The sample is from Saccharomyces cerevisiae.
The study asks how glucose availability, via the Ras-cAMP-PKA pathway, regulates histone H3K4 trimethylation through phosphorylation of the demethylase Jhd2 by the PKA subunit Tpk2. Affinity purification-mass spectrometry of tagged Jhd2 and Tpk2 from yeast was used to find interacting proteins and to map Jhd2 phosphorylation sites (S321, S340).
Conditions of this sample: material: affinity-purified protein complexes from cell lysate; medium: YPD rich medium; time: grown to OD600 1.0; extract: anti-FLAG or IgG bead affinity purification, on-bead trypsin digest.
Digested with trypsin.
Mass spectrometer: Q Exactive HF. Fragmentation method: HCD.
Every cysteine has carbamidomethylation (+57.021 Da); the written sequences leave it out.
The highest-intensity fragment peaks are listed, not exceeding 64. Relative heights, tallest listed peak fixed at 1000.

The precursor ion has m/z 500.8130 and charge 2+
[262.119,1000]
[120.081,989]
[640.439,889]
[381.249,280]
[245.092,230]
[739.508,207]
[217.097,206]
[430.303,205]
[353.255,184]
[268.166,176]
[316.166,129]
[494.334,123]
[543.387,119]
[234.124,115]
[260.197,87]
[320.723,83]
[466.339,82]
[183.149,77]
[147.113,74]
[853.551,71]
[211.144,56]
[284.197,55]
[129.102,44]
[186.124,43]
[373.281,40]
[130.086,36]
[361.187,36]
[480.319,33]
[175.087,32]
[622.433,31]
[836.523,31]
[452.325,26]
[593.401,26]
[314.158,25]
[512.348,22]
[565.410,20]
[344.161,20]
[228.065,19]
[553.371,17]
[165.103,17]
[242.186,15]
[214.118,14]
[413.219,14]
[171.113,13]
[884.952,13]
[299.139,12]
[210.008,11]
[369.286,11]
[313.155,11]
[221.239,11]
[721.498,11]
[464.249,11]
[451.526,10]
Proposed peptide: FNVPIGLLK (firm, 99%)
Molecular formula: C49H81N11O11
Calculated monoisotopic mass: 999.6117 Da
Precursor error: -0.3 ppm
Bonds covered: 8 of 8
Organism: Saccharomyces cerevisiae
Neutral mass: 999.611 Da
Peak identities: immonium F 120.081, y1-H2O 129.102, y1-NH3 130.086, y1 147.113, internal IG 171.113, internal PI-CO 183.149, internal NV-CO 186.124, internal PI 211.144, internal NV 214.118, a2 234.124, y2-H2O 242.186, b2-NH3 245.092, y2 260.197, b2 262.119, internal PIG 268.166, internal IGL 284.197, y6++ 320.723, b3-NH3 344.161, b3 361.187, y3 373.281, internal PIGL 381.249, y4 430.303, internal PIGLL 494.334, y5 543.387, y6 640.439, y7 739.508, y8-NH3 836.523, y8 853.551